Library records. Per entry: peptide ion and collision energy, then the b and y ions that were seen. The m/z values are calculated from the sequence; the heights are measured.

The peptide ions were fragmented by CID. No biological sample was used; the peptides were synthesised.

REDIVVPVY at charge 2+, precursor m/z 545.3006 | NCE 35
182.081 5 y1
378.202 76 y3
405.229 10 b7++
454.764 12 b8++
477.271 7 y4
613.330 8 b5
712.399 100 b6
908.520 15 b8

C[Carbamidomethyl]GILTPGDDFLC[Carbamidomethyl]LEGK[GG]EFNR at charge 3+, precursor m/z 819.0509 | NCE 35
289.162 3 y2
331.143 100 b3
404.209 4 y5++
432.720 8 y6++
436.230 10 y3
444.228 18 b4
497.241 2 y7++
545.275 32 b5
553.783 4 y8++
565.273 15 y4
633.798 8 y9++
642.328 1 b6
690.340 5 y10++
699.349 2 b7
763.875 3 y11++
807.411 9 y5
821.388 3 y12++
864.432 24 y6
878.902 2 y13++
929.403 3 b9
993.475 14 y7
1010.461 2 b17++
1076.472 3 b10
1083.995 1 b18++
1106.559 8 y8
1119.547 26 y18++
1141.017 3 b19++
1148.057 6 y19++
1189.556 3 b11
1266.590 6 y9
1349.586 2 b12
1379.674 2 y10
1526.742 3 y11

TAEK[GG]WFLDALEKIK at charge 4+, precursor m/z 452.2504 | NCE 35
173.092 16 b2
260.197 1 y2
272.640 8 b4++
302.135 5 b3
310.527 6 y8+++
315.713 2 y5++
351.231 9 y6++
359.550 46 y9+++
365.680 36 b5++
388.292 3 y3
408.745 22 y7++
421.576 17 y10+++
439.214 38 b6++
465.287 91 y8++
495.756 4 b7++
502.289 8 y11+++
517.334 6 y4
538.821 100 y9++
544.273 7 b4
545.303 63 y12+++
553.269 3 b8++
568.982 9 y13+++
588.788 2 b9++
630.419 4 y5
631.861 31 y10++
701.456 5 y6
730.352 10 b5
816.483 4 y7
817.451 2 y12++
877.420 2 b6

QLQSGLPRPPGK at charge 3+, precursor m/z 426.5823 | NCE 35
147.113 3 y1
199.624 3 y4++
242.150 8 b2
277.674 3 y5++
301.187 1 y3
326.200 57 y6++
370.208 3 b3
382.742 18 y7++
398.240 8 y4
411.253 61 y8++
440.754 17 b8++
454.769 100 y9++
489.280 3 b9++
514.262 3 b5
518.799 53 y10++
537.806 3 b10++
554.341 4 y5
566.317 13 b11++
575.341 11 y11++
651.394 21 y6

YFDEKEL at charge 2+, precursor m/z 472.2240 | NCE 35
311.139 33 b2
389.239 3 y3
390.692 2 y6++
406.677 6 b6++
426.166 5 b3
518.282 8 y4
555.209 2 b4
633.309 100 y5
683.304 2 b5
780.377 10 y6
812.346 9 b6

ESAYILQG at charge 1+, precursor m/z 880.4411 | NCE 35
317.182 6 y3
430.266 8 y4
451.182 9 b4
564.266 52 b5
593.329 9 y5
664.366 6 y6
677.350 74 b6
805.409 100 b7

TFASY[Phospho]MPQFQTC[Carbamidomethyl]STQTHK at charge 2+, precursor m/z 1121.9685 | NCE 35
320.160 1 b3
385.219 3 y3
513.278 2 y4
614.326 8 y5
650.222 6 b5
683.314 5 y11++
701.358 11 y6
731.841 10 y12++
781.263 9 b6
797.361 8 y13++
861.388 14 y7
878.315 1 b7
918.876 4 y14++
962.436 47 y8
997.910 20 y16++
1006.374 6 b8
1048.916 4 b17++
1071.445 1 y17++
1090.495 20 y9
1153.442 5 b9
1237.563 24 y10
1281.501 7 b10
1365.622 6 y11
1382.549 2 b11
1462.674 100 y12
1542.579 3 b12
1593.715 20 y13
1629.611 1 b13
1858.718 1 b15

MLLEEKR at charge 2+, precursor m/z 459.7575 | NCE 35
175.119 6 y1
245.132 29 b2
303.214 33 y2
337.695 44 y5++
358.216 9 b3
372.702 2 b6++
394.237 25 y6++
432.257 15 y3
487.258 4 b4
561.299 35 y4
616.301 12 b5
674.383 100 y5
787.467 13 y6

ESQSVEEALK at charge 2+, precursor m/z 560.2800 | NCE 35
217.082 1 b2
260.197 4 y2
331.234 5 y3
345.140 1 b3
432.173 9 b4
452.243 7 y8++
460.277 16 y4
495.759 50 y9++
531.241 5 b5
589.319 100 y5
660.284 2 b6
688.388 16 y6
775.420 28 y7
903.478 4 y8
973.447 4 b9

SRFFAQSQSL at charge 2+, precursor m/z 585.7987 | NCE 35
219.134 19 y2
244.140 7 b2
347.193 4 y3
391.209 4 b3
412.706 3 b7++
434.225 28 y4
476.735 11 b8++
520.251 100 b9++
538.277 20 b4
562.283 21 y5
609.314 22 b5
633.320 13 y6
737.373 66 b6
780.389 2 y7
824.405 13 b7
927.457 11 y8
952.464 47 b8
1039.496 4 b9

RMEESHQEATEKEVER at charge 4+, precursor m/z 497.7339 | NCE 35
175.119 29 y1
202.119 2 y3++
266.640 2 y4++
288.149 3 b2
297.491 1 y7+++
304.162 13 y2
330.687 17 y5++
364.184 3 y9+++
385.666 24 b6++
395.209 13 y6++
400.509 5 b10+++
403.230 51 y3
406.870 3 y10+++
417.191 15 b3
443.523 2 b11+++
445.733 8 y7++
449.695 40 b7++
452.557 28 y11+++
481.251 89 y8++
486.221 29 b12+++
514.217 52 b8++
524.581 11 y13+++
529.235 24 b13+++
532.273 84 y4
546.234 100 b4
549.735 39 b9++
562.258 6 b14+++
567.596 6 y14+++
600.259 45 b10++
605.272 38 b15+++
609.802 48 y10++
611.276 13 y15+++
633.266 39 b5
660.367 17 y5
664.780 60 b11++
678.331 8 y11++
721.847 3 y12++
728.828 23 b12++
770.325 19 b6
789.410 3 y6
793.349 3 b13++
850.890 2 y14++
890.458 2 y7
898.384 3 b7
961.495 2 y8
1027.426 2 b8

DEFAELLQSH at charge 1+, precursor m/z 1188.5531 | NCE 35
371.167 8 y3
392.145 11 b3
463.182 8 b4
484.251 34 y4
592.225 26 b5
597.336 33 y5
705.309 93 b6
726.378 18 y6
797.415 23 y7
818.393 100 b7
944.484 41 y8
946.452 24 b8
1033.484 70 b9
1073.526 47 y9